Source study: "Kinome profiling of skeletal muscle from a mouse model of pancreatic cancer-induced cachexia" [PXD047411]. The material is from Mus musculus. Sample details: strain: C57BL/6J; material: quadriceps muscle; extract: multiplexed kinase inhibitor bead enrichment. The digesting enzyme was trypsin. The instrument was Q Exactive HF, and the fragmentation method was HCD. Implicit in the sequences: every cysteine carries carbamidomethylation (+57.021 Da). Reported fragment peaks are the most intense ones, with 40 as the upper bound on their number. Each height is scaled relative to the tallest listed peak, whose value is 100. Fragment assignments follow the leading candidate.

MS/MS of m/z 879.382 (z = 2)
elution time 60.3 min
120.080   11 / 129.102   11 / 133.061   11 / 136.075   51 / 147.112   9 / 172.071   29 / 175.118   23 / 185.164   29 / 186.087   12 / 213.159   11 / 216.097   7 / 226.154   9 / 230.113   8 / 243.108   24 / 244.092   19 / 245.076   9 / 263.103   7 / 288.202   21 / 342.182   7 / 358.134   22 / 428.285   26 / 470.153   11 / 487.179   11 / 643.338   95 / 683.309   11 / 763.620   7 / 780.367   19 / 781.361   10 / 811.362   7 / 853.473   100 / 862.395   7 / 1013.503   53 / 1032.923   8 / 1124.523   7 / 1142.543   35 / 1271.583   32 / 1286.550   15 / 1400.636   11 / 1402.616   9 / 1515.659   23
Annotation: 175.118 -> y1 +R | 288.202 -> y2 +I | 643.338 -> y5 +PEE | 853.473 -> y7 +PL | 1013.503 -> y8 +C | 1142.543 -> y9 +E | 1271.583 -> y10 +E | 1400.636 -> y11 +E | 1515.659 -> y12 +D | 172.071 -> b2 +NG | 243.108 -> b3 +A | 358.134 -> b4 +D | 487.179 -> b5 +E | 470.153 -> b5-17 | 244.092 -> internal GAD | 245.076 -> internal DE
Putative peptide: NGADEEECPLPEEIR
Est. probability: 0.99
Chemical formula: C71H112N20O30S | Calculated mass: 1756.7574 Da | Precursor neutral mass: 1756.749 Da | Stretches of unproven order: N1-G2, P9-L10, P11-E13